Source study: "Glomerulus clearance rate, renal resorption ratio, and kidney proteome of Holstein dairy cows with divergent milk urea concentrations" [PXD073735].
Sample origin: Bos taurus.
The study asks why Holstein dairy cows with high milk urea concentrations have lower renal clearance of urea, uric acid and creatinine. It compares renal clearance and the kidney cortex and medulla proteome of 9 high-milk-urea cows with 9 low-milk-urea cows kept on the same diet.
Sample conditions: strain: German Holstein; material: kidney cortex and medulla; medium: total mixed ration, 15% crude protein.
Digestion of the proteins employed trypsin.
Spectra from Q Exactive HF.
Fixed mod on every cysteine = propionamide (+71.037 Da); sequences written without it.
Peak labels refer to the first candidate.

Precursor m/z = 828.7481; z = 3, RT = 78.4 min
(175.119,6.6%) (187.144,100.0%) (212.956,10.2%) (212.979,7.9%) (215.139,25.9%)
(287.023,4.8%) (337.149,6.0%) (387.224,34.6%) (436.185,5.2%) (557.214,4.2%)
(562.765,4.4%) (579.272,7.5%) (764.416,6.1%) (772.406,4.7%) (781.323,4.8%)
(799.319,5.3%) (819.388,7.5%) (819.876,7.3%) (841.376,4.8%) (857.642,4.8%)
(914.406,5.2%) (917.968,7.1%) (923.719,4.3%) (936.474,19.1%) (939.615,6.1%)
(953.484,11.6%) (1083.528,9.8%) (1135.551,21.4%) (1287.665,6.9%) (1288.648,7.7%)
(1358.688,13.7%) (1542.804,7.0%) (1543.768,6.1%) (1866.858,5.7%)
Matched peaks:
a2 187.144
y3 387.224
b2 215.139
y21 2+ 1135.551
y12 1358.688
y17 2+ 953.484
y20-NH3 2+ 1083.528
b6 579.272
y16 2+ 917.968
y14 1542.804
y11 1287.665
y6 764.416
Leading candidate: TISGGYAEYALAADHTVYTLPE[Methyl]K [0.40]
Precursor neutral mass: 2483.222 Da